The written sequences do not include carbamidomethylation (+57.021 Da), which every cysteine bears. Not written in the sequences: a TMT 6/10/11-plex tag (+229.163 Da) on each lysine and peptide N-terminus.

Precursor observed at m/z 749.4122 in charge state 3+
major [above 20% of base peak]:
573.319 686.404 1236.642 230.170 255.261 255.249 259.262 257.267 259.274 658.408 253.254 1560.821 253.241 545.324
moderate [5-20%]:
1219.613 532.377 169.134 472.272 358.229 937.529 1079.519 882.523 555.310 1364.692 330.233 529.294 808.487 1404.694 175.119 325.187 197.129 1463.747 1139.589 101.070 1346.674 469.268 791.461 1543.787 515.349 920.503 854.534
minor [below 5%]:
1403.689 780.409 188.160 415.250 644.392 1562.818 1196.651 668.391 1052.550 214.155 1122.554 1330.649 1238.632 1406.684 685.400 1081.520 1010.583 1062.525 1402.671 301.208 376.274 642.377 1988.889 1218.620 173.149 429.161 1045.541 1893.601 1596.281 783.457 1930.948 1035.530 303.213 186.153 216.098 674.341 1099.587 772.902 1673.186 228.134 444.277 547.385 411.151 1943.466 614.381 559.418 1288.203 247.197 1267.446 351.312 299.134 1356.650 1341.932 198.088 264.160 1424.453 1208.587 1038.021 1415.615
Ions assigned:
175.12	y1
532.38	y2
808.49	y4
937.53	y5
469.27	y5^2
1052.55	y6
1139.59	y7
1236.64	y8
1364.69	y9
1560.82	y11
358.23	b1
415.25	b2
472.27	b3
573.32	b4
686.40	b5
783.46	b6
882.52	b7
1010.58	b8
515.35	y2-NH3
644.39	y3-NH3
791.46	y4-NH3
920.50	y5-NH3
1035.53	y6-NH3
1122.55	y7-NH3
1219.61	y8-NH3
674.34	y9-NH3^2
1543.79	y11-NH3
555.31	b4-H2O
668.39	b5-H2O
330.23	a1
444.28	a3
545.32	a4
658.41	a5
854.53	a7
169.13	internal PV-CO
197.13	internal PV
198.09	internal GGT-H2O
216.10	internal GGT
228.13	internal VQ
325.19	internal PVQ
429.16	internal PSDE
101.07	imm Q
230.17	tag ion
Possible sequences:
1. QGGTIPVQPSDEFEKR [confident]
Mods: only the fixed ones; Molecular formula: C93[13C]8H162N24[15N]2O31; Calculated monoisotopic mass: 2245.2108 Da; Precursor mass error: +1.7 ppm; Matched intensity: 60%; Cleavages seen: 14 of 15; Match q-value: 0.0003; Source protein: glutamate dehydrogenase [NAD(P)(+)] (MGAL_10B037537, A0A8B6DR79); Organism: Mytilus galloprovincialis; Observed mass: 2245.215 Da; Stretches of unproven order: F13-E14

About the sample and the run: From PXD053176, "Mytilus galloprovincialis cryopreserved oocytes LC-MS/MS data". The sample was obtained from Mytilus galloprovincialis. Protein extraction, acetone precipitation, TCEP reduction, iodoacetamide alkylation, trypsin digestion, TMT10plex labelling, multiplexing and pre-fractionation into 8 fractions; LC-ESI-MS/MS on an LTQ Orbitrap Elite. Conditions of this sample: material: oocytes; multiplexed conditions: seawater control, DMSO 1.5 M, ethylene glycol 1.5 M, each cryoprotectant with flash freezing or monitored slow freezing; fraction: 4. Digest: trypsin. The mass spectrometer was LTQ Orbitrap Elite.